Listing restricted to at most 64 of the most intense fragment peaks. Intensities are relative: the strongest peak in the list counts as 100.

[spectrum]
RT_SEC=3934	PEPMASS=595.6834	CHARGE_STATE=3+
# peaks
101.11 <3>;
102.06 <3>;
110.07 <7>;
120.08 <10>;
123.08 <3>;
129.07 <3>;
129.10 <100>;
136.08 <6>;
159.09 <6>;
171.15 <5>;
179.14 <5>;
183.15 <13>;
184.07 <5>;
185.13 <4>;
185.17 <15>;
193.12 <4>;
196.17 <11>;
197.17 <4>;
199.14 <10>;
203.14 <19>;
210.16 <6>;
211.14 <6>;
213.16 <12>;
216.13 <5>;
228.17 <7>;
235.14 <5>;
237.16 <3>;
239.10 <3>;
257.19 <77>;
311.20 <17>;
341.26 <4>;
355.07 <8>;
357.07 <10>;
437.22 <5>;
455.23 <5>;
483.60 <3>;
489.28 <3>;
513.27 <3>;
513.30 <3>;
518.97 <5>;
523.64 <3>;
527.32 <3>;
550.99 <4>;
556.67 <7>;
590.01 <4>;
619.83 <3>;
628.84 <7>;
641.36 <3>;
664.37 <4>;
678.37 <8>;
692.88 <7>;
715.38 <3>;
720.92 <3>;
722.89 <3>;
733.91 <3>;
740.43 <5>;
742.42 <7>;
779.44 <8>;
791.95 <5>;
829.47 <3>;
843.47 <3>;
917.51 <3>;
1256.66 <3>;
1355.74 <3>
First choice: KVIADNVKDWSKVVLA (very high, 99%)
PTMs: none; Calculated monoisotopic mass: 1784.0196 Da; Backbone bonds with an ion: 10 of 15; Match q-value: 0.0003; Taxon: Mus musculus
Annotation: 203.14: y2 | 917.51: y8 | 722.89: y13++ | 779.44: y14++ | 228.17: b2 | 341.26: b3 | 527.32: b5 | 641.36: b6 | 740.43: b7 | 1256.66: b11 | 628.84: b11++ | 692.88: b12++ | 742.42: b13++ | 791.95: b14++ | 185.13: y2-H2O | 1355.74: y12-H2O | 678.37: y12-H2O++ | 210.16: b2-H2O | 211.14: b2-NH3 | 619.83: b11-H2O++ | 733.91: b13-NH3++ | 101.11: a1 | 590.01: p-NH3+++ | 159.09: W immonium

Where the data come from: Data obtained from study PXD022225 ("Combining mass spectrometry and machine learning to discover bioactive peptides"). Derived from Mus musculus. Sample details: material: brain; strain: C57BL/KS; genotype: Lepr db/+; health: lean control; time: age 15 weeks. Digestion protocol: none (no protease). The experiment used HCD for fragmentation.